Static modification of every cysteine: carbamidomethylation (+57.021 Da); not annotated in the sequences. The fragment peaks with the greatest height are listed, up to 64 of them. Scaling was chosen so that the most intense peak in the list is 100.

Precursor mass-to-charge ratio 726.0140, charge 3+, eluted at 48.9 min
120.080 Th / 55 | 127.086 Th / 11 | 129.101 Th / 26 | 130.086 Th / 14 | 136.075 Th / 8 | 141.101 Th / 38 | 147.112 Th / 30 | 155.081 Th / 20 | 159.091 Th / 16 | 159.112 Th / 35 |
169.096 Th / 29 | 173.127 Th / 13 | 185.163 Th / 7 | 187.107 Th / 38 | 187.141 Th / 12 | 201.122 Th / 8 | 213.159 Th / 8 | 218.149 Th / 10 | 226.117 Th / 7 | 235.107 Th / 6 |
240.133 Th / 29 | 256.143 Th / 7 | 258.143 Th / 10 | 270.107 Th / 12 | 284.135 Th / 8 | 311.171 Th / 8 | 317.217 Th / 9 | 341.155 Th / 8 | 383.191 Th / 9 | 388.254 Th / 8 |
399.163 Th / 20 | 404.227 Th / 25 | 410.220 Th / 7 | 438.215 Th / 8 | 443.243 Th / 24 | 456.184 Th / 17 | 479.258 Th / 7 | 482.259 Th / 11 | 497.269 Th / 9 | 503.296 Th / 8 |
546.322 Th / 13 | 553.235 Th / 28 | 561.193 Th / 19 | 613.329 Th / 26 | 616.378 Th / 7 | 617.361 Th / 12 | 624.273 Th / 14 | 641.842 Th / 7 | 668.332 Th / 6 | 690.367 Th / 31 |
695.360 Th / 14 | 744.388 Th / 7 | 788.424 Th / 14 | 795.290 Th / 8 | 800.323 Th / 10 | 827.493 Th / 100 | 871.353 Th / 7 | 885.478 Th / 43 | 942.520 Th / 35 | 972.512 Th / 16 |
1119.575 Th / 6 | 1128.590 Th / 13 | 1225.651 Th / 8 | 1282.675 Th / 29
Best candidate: SVAPAAPTSCDFSPGDLVWAK
Chance of being right: 99%
Could also be: none in contention
PTMs: only the fixed ones
Theoretical neutral mass: 2175.0307 Da
Precursor mass error: -4.8 ppm
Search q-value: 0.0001
Protein match: DNA mismatch repair protein Msh6 (MSH6, P52701)
Organism: Homo sapiens
Observed mass: 2175.020 Da
Residues the ladder does not order: S1-V2, P4-A6, P7-D11, G15-D16
Matched peaks: y1 147.112; y2 218.149; y3 404.227; y4 503.296; y5 616.378; y7 788.424; y8 885.478; y8^2+ 443.243; y9 972.512; y10 1119.575; b2 187.107; b3 258.143; b6 497.269; y1-H2O 129.101; y1-NH3 130.086; y2-NH3 201.122; b2-H2O 169.096; b3-H2O 240.133; b6-H2O 479.258; a2 159.112; int PG-CO 127.086; int PG 155.081; int LV-CO 185.163; int LV 213.159; int FS 235.107; int PGD 270.107; int APAA 311.171; int PGDL 383.191; int PGDLV 482.259; int PTSCD 561.193; int PGDLVW 668.332; F immonium 120.080; W immonium 159.091
Likely co-fragmented peptide: APGPWDPLASAAGLK, charge 2, m/z 725.88; its peaks: b3 226.117; y3 317.217; y4 388.254; y6 546.322; y7 617.361; b6 624.273; y9 827.493; y10 942.520; y12 1225.651; y13 1282.675

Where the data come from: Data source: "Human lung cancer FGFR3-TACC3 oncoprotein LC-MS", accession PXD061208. Sample species: Homo sapiens. Sample conditions: strain: A549; material: cell lysate immunoprecipitate; extract: anti-FLAG immunoprecipitation. The digesting enzyme was trypsin. Mass spectrometer Orbitrap Exploris 480, fragmentation HCD.